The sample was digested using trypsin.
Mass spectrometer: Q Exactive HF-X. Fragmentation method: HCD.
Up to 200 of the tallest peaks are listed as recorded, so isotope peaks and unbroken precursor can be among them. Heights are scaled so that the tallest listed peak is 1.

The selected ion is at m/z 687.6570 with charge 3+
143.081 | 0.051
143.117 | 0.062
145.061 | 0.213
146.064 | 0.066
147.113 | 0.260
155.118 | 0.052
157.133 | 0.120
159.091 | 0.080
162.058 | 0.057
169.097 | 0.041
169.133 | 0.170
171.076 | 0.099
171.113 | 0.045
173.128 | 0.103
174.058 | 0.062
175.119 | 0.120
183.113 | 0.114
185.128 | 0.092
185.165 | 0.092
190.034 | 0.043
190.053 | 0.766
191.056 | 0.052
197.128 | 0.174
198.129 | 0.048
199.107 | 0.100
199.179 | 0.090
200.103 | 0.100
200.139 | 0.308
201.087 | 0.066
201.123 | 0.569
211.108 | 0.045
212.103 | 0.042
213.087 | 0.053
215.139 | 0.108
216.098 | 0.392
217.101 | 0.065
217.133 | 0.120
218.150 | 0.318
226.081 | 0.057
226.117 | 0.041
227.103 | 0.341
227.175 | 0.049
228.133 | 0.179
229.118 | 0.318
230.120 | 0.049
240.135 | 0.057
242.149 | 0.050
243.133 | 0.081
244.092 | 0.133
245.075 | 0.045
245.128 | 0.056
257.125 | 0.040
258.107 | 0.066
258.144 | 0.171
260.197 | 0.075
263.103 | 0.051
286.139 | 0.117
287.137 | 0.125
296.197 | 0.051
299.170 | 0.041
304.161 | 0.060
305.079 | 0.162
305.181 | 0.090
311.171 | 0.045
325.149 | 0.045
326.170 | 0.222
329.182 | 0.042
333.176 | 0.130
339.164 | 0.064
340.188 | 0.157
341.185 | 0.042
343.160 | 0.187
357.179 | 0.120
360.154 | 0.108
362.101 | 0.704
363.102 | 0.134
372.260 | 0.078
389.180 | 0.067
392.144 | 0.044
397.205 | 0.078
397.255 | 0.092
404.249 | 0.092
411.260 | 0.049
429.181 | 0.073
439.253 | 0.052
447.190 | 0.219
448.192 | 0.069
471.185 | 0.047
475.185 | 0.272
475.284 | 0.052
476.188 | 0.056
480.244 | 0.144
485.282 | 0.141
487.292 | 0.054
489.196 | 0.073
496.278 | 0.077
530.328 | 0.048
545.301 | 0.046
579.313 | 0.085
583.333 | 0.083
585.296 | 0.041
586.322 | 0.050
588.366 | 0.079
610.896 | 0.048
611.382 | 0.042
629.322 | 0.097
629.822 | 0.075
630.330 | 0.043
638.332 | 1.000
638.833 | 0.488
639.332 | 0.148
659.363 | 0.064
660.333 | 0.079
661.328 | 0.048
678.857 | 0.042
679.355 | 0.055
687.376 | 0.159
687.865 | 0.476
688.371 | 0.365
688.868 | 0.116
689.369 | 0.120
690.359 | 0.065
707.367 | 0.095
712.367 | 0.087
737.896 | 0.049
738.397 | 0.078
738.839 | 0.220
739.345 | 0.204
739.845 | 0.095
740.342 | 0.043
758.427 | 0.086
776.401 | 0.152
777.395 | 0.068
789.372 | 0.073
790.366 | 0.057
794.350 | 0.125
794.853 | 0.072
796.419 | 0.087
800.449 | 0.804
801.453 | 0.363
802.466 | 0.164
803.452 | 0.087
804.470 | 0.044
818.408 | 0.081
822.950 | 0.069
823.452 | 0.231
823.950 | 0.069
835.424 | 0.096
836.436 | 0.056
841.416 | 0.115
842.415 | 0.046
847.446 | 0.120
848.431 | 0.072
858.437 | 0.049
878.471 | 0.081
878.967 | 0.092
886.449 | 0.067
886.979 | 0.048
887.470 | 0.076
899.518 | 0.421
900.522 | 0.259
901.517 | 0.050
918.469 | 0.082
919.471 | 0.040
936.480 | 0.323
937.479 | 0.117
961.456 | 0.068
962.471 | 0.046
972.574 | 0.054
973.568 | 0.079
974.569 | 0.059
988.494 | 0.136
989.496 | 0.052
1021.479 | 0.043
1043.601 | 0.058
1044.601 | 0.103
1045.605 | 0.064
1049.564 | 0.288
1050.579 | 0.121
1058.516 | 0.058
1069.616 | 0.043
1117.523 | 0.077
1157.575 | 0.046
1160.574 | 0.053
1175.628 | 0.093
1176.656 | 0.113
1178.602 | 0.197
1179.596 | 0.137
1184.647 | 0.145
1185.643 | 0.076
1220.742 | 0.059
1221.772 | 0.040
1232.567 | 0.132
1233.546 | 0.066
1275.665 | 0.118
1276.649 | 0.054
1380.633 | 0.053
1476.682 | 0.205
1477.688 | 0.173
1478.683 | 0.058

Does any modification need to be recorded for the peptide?
No, nothing to report.

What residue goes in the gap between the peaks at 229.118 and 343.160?
It works out to 114.042, which fits asparagine (N) (residue mass 114.043).

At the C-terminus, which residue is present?
K, that is, lysine.

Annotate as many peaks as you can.
y1 +K: 147.11
y2 +L: 260.20
y3 +H: 397.26
y4 +W: 583.33
y5 +E: 712.37
y6 +E: 841.42
y7 +F: 988.49
y8 +E: 1117.52
y9 +D: 1232.57
y11 +PF: 1476.68
y11++: 738.84
b2 +VE: 229.12
b3 +N: 343.16
b5 +IE: 585.30
y12-H2O++: 794.35
b2-H2O: 211.11
b3-H2O: 325.15
a2: 201.12
immonium W: 159.09
b2 iso1: 230.12
y11++ iso1: 739.35
y11++ iso2: 739.85
y11++ iso3: 740.34
y12-H2O++ iso1: 794.85
y6 iso1: 842.42
y7 iso1: 989.50
y11 iso1: 1477.69
y11 iso2: 1478.68

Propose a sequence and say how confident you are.
1) VENIEPFDEFEEWHLK [secure, 99%]
Apparently also in the isolation window: SGAAQGLAEVMAGLGVEKLEK, charge 3, m/z 686.70; its peaks: b2 145.06, b3 216.10, b4 287.14, y7 802.47, y9 972.57, y10 1043.60